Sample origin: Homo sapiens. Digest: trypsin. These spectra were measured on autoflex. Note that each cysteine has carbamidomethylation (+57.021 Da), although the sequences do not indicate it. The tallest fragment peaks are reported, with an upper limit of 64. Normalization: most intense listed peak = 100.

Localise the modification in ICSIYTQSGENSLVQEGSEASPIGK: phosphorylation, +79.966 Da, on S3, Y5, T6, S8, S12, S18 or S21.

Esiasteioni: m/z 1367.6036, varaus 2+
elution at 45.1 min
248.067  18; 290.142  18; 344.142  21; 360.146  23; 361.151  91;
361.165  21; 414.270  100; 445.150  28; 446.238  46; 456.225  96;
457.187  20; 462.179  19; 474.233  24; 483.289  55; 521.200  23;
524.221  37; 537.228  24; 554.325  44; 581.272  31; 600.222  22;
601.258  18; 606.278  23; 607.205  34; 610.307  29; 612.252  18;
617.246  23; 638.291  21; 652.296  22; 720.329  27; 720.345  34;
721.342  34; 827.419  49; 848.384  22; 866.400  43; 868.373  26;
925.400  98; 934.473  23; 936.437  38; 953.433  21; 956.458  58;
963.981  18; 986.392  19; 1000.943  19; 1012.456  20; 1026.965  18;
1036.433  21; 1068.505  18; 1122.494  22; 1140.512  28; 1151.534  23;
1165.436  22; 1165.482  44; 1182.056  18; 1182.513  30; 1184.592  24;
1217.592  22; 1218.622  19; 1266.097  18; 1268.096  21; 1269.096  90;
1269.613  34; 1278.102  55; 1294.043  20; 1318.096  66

So it is S21: ICSIYTQSGENSLVQEGSEAS(ph)PIGK. Supporting ion data: y5 at 581.272 and y6 at 652.296. Fit: S21, not S18. Placement on S21 fits y5 at 581.272, y9 at 925.400 and y11 at 1182.513; placement on S12 does not. S21 fits y5 at 581.272, y9 at 925.400 and y11 at 1182.513; the alternative, S8, fails to.

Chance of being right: 0.99
Ion assignments: {"414.270": "y4", "925.400": "y9", "456.225": "b4-H2O", "361.151": "b3", "956.458": "y10-H3PO4", "483.289": "y5-H3PO4", "827.419": "y9-H3PO4", "446.238": "a4", "1165.482": "y11-NH3", "554.325": "y6-H3PO4", "866.400": "b7", "720.345": "b6-H2O", "581.272": "y5", "1182.513": "y11", "868.373": "y8", "474.233": "b4", "1122.494": "b10-NH3", "848.384": "b7-H2O", "652.296": "y6", "953.433": "b8", "1036.433": "y10-H2O", "248.067": "CS internal", "1182.056": "y23-H3PO4++"}